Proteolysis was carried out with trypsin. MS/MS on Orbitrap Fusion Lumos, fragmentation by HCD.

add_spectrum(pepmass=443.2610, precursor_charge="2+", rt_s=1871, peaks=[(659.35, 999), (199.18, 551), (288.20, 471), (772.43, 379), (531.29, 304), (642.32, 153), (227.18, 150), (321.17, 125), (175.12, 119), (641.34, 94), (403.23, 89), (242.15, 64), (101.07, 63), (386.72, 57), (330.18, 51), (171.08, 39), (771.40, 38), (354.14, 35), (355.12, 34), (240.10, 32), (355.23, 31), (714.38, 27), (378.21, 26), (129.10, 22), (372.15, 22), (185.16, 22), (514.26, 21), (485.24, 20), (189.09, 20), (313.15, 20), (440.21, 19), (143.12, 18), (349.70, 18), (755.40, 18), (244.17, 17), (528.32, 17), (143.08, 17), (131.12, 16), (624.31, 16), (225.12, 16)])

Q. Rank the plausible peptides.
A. ILQQDIR (0.99)

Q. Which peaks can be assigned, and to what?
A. 659.35 y5 | 199.18 a2 | 288.20 y2 | 772.43 y6 | 531.29 y4 | 642.32 y5-NH3 | 227.18 b2 | 321.17 y5-H2O^2 | 175.12 y1 | 641.34 y5-H2O | 403.23 y3 | 242.15 int LQ | 101.07 imm. Q | 386.72 y6^2 | 330.18 y5^2 | 355.23 b3 | 378.21 y6-NH3^2 | 372.15 int QQD | 514.26 y4-NH3 | 485.24 int LQQD | 755.40 y6-NH3

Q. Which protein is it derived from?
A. Protein Wnt-6 (WNT6, Q9Y6F9), residues 97 to 103.

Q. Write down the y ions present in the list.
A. y1, y2, y3, y4, y5 and y6.